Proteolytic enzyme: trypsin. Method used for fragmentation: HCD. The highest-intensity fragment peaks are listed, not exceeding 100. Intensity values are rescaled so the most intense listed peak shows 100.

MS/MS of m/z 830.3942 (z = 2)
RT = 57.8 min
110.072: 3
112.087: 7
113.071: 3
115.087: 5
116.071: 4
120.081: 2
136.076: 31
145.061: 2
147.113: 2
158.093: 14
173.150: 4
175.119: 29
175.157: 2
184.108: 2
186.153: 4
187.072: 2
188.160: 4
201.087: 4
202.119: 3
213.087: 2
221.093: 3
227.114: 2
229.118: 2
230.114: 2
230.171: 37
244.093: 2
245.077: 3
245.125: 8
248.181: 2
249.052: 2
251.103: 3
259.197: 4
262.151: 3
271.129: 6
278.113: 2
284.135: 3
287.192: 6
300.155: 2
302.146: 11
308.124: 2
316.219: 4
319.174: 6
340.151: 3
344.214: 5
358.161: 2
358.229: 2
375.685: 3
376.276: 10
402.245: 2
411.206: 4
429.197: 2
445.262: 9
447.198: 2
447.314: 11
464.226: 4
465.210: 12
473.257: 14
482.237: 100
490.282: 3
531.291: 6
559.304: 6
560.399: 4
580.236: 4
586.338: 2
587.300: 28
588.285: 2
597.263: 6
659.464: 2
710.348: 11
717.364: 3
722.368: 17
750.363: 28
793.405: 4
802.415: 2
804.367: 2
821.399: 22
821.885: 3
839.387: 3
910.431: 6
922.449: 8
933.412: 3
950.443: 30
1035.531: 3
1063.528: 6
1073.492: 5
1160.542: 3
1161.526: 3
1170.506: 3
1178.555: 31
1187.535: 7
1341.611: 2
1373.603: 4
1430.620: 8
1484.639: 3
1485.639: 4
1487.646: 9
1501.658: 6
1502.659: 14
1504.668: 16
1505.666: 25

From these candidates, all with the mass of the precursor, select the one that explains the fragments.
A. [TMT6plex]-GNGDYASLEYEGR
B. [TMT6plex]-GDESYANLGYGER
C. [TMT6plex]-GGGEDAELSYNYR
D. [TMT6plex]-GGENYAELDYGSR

Answer: D

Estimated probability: 99%
Peak annotations: imm. R-NH3 112.087; imm. Y 136.076; internal GS 145.061; y1-NH3 158.093; y1 175.119; internal GE 187.072; internal AE 201.087; internal YG 221.093; internal LD 229.118; whole tag 230.171; internal EN 244.093; y2-NH3 245.125; a1 259.197; y2 262.151; internal NY 278.113; b1 287.192; y3-NH3 302.146; internal YGS 308.124; a2 316.219; y3 319.174; internal ELD-H2O 340.151; b2 344.214; internal ELD 358.161; internal AELD 429.197; a3 445.262; y4-H2O 464.226; y4-NH3 465.210; b3 473.257; y4 482.237; a4 559.304; y5-NH3 580.236; b4 587.300; y5 597.263; y6 710.348; a5 722.368; b5 750.363; a6 793.405; b6-NH3 804.367; b6 821.399; p-NH3++ 821.885; y7 839.387; y8 910.431; a7 922.449; b7-NH3 933.412; b7 950.443; a8 1035.531; b8 1063.528; y9 1073.492; b9-H2O 1160.542; b9-NH3 1161.526; y10-NH3 1170.506; b9 1178.555; y10 1187.535; b10 1341.611; y12 1373.603